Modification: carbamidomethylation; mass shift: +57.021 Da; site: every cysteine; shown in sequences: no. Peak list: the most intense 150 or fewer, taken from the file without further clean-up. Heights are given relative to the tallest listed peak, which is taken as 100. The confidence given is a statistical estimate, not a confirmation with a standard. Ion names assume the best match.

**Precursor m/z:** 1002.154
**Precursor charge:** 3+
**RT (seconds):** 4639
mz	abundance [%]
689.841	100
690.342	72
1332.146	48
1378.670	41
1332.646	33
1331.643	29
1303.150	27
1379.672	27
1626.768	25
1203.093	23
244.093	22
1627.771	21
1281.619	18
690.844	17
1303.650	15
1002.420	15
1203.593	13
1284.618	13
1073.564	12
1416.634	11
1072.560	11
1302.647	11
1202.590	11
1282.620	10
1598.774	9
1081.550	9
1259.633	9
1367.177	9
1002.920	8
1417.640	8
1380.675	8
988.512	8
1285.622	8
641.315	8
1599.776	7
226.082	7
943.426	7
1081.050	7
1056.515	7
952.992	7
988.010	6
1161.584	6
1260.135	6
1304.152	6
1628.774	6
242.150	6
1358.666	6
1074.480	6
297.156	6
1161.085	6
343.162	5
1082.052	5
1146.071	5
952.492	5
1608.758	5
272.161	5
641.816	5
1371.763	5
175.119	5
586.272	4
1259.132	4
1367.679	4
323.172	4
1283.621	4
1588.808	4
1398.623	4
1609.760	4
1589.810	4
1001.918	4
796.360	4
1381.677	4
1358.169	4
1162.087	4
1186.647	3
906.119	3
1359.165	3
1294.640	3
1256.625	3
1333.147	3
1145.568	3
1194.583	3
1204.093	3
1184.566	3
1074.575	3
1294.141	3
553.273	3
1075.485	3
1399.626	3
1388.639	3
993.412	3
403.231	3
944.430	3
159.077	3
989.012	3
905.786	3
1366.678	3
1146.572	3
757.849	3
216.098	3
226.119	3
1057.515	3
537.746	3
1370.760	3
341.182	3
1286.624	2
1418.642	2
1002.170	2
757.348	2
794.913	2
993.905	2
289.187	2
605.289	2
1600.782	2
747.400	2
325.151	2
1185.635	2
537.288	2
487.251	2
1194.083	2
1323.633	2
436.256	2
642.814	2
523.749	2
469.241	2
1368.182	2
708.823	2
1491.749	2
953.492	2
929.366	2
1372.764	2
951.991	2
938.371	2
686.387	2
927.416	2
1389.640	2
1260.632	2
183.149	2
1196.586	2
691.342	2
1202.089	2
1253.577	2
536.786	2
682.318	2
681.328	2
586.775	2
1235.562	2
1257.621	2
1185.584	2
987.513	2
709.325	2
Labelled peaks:
mz,ion
175.12,y(1) +R
553.27,y(4) +SQY
682.32,y(5) +E
796.36,y(6) +N
943.43,y(7) +F
1056.52,y(8) +I
1184.57,y(9) +Q
1281.62,y(10) +P
641.32,y(10)(2+)
1378.67,y(11) +P
689.84,y(11)(2+)
1491.75,y(12) +L
1588.81,y(13) +P
794.91,y(13)(2+)
1161.09,y(20)(2+)
1331.64,y(23)(2+) +PED
244.09,b(2) +EN
343.16,b(3) +V
927.42,b(8)
1253.58,b(12)
1416.63,b(13) +Y
708.82,b(13)(2+)
757.35,b(14)(2+) +P
1626.77,b(15) +L
681.33,y(11)-17(2+)
226.08,b(2)-18
325.15,b(3)-18
1235.56,b(12)-18
1398.62,b(13)-18
1608.76,b(15)-18
216.10,a(2)
1388.64,a(13)
1598.77,a(15)
226.12,internal-PQ
242.15,internal-QI
323.17,internal-PPQ
436.26,internal-LPPQ
641.82,y(10)(2+) 13C
690.34,y(11)(2+) 13C
690.84,y(11)(2+) 13C2
691.34,y(11)(2+) 13C3
709.33,b(13)(2+) 13C
757.85,b(14)(2+) 13C
944.43,y(7) 13C
1057.52,y(8) 13C
1161.58,y(20)(2+) 13C
1162.09,y(20)(2+) 13C2
1282.62,y(10) 13C
1283.62,y(10) 13C2
1332.15,y(23)(2+) 13C
1332.65,y(23)(2+) 13C2
1333.15,y(23)(2+) 13C3
1379.67,y(11) 13C
1380.68,y(11) 13C2
1381.68,y(11) 13C3
1389.64,a(13) 13C
1399.63,b(13)-18 13C
1417.64,b(13) 13C
1418.64,b(13) 13C2
1589.81,y(13) 13C
1599.78,a(15) 13C
1600.78,a(15) 13C2
1609.76,b(15)-18 13C
1627.77,b(15) 13C
1628.77,b(15) 13C2
Proposed peptide: ENVPEDSRPATGYPLPPQIFNESQYR
ID confidence: very strong, 99%
Modifications: none
Formula: C133H198N36O44
Theoretical neutral mass: 3003.4363 Da
Cleavages seen: 16 of 25
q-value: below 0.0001
Observed mass: 3003.440 Da
Likely co-fragmented peptide: SALQSINEWASQTTDGKLPEVTKDVER [z=3] - b(2) 159.08, b(3) 272.16, y(3) 403.23, b(5) 487.25, y(6) 747.40, y(9) 1072.56, y(12) 1370.76

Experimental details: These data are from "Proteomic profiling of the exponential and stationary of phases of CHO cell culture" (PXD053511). The sample originates from Cricetulus griseus. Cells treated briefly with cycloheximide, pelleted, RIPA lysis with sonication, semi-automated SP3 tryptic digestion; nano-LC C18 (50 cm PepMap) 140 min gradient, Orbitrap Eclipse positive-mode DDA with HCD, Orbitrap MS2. Digestion: trypsin. Setup: Orbitrap Eclipse, HCD.